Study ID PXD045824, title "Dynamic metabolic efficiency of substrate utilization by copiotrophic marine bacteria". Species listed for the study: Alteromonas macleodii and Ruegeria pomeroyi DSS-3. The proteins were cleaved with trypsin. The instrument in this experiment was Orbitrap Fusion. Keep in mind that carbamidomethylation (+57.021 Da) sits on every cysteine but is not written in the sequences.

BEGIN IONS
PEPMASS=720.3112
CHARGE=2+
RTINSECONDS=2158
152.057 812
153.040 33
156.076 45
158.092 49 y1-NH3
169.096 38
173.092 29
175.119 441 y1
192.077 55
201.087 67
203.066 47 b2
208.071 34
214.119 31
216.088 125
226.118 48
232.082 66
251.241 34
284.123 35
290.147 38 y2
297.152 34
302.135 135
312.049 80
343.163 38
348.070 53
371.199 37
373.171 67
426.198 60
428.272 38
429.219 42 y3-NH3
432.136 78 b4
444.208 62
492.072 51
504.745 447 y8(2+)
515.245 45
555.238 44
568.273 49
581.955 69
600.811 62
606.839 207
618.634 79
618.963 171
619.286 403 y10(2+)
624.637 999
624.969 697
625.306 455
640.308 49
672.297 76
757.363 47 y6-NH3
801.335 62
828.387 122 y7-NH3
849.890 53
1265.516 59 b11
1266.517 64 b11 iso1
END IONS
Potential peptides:
* SDNDYAQAERDR [0.90]
Monoisotopic mass: 1438.6073 Da | Precursor error: +0.4 ppm | Explained intensity: 26% | Residues the ladder does not order: S1-D2, N3-D4, Y5-R10